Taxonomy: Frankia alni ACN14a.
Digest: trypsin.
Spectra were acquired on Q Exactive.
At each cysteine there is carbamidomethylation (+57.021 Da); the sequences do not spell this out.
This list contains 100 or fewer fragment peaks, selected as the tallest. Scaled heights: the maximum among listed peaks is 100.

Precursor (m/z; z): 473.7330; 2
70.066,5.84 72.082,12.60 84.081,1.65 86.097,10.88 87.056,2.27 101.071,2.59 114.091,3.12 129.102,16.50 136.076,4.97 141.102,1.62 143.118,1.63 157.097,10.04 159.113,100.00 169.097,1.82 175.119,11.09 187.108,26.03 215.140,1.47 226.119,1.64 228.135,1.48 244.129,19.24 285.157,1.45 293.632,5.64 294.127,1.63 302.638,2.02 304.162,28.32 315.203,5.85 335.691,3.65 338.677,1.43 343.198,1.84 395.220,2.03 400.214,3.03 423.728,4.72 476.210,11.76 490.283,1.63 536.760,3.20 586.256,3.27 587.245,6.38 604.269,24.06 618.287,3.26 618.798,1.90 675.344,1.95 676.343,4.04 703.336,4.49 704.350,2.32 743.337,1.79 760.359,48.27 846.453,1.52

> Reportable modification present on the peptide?
No modifications to list.

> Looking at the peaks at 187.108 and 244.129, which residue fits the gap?
Difference 57.021, in line with glycine (G) (residue mass 57.021).

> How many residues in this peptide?
It has 9 residues.

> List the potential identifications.
SVGVQGDER
ID confidence: high, 99%

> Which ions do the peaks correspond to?
y1 at 175.119, y2 at 304.162, y4 at 476.210, y5 at 604.269, y5(2+) at 302.638, y6 at 703.336, y7 at 760.359, b2 at 187.108, b3 at 244.129, b4 at 343.198, y5-18 at 586.256, y5-17 at 587.245, y5-18(2+) at 293.632, y5-17(2+) at 294.127, y7-17 at 743.337, b2-18 at 169.097, b3-18 at 226.119, a2 at 159.113, a4 at 315.203, VG-28 internal at 129.102, VG internal at 157.097, VQ internal at 228.135, GVQ internal at 285.157, immonium V at 72.082, immonium Q at 101.071

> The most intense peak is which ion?
What appears at m/z 159.113 is a2, namely the first 2 residues (SV), charge 1+, minus CO.